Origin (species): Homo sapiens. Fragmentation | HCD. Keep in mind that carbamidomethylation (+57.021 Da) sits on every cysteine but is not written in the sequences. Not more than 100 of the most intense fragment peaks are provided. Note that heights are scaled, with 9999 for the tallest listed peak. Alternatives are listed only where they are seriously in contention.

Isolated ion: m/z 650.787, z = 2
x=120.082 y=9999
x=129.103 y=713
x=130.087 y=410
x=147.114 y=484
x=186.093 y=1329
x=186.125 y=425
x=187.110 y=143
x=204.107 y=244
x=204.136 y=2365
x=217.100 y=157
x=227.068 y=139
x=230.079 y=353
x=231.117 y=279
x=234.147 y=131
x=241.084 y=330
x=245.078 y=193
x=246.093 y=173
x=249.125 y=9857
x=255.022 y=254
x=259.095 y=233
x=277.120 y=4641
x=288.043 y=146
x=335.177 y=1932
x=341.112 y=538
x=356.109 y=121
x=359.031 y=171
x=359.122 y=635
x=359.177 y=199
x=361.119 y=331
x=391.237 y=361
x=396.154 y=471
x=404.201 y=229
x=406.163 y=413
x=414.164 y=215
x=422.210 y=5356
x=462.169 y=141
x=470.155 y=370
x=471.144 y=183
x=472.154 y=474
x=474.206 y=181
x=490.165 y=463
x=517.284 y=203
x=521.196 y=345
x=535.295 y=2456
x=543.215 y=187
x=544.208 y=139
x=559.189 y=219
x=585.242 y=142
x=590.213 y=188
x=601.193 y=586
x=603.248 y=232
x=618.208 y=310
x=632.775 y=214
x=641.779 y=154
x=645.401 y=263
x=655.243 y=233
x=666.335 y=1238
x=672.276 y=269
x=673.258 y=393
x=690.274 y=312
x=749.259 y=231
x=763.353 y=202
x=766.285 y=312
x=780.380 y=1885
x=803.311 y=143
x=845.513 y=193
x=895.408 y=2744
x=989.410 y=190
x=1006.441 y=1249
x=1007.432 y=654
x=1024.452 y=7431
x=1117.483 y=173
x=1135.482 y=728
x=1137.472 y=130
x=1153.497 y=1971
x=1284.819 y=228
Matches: {"FEEDNMLSMGK": "99%"}
Modifications: none
Molecular formula: C54H85N13O20S2
Calculated monoisotopic mass: 1299.5475 Da
Share of listed intensity explained: 86%
Protein: ATPase GET3 (GET3, O43681)
Observed mass: 1299.559 Da
Order not shown by the fragments: none
Peak assignments: 147.114 y1; 204.136 y2; 335.177 y3; 422.210 y4; 535.295 y5; 666.335 y6; 780.380 y7; 895.408 y8; 1024.452 y9; 1153.497 y10; 277.120 b2; 406.163 b3; 521.196 b4; 129.103 y1-H2O; 130.087 y1-NH3; 186.125 y2-H2O; 187.110 y2-NH3; 404.201 y4-H2O; 517.284 y5-H2O; 763.353 y7-NH3; 1006.441 y9-H2O; 1007.432 y9-NH3; 1135.482 y10-H2O; 618.208 b5-NH3; 249.125 a2; 641.779 parent-H2O++; 227.068 internal-ED-H2O; 230.079 internal-DN; 241.084 internal-EE-H2O; 245.078 internal-ED; 246.093 internal-NM; 259.095 internal-EE; 341.112 internal-EDN-H2O; 359.122 internal-EDN; 359.177 internal-NML; 361.119 internal-DNM; 474.206 internal-DNML; 490.165 internal-EDNM; 120.082 Imm-F